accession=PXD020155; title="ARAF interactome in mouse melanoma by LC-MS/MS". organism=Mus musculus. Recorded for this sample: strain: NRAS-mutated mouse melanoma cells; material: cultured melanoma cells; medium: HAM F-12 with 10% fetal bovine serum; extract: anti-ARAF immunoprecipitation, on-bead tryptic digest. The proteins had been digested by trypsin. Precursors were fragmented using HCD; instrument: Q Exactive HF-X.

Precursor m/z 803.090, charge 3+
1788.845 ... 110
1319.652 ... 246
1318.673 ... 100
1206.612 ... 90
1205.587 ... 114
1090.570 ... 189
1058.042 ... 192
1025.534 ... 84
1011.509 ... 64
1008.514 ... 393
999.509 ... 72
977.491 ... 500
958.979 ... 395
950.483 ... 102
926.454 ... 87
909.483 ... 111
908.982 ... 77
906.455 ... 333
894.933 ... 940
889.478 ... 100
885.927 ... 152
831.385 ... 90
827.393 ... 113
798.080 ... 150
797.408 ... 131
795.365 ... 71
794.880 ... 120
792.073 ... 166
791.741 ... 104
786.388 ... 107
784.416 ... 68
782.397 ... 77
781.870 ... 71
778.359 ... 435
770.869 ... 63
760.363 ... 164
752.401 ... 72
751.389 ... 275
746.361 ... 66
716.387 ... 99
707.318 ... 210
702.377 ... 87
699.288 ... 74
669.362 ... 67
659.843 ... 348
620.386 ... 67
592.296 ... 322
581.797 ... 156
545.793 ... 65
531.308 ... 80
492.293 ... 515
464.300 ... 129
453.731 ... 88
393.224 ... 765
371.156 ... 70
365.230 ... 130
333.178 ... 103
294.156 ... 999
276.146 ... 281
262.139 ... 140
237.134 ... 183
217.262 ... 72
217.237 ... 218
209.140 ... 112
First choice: GVHVVKPGDTVNDIAKANGTTADK
Confidence: 0.90
Close rivals: none in contention
Bond coverage: 10 of 23 | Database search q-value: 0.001 | Precursor neutral mass: 2406.248 Da | Peptide ends: one end was not made by the enzyme | Order not fixed by the main ion series: G1-H3, P7-D9, T10-D13, A15-N18, G19-T21, D23-K24
Fragment ions: y2 at 262.139, y3 at 333.178, y6 at 592.296, b3 at 294.156, b4 at 393.224, b5 at 492.293, b6 at 620.386, b9 at 889.478, b13 at 1318.673, b13++ at 659.843, b14++ at 716.387, y15-NH3++ at 751.389, y18-NH3++ at 885.927, y20-NH3++ at 999.509, b3-H2O at 276.146, a4 at 365.230, a5 at 464.300, precursor-NH3+++ at 797.408, internal PGDT at 371.156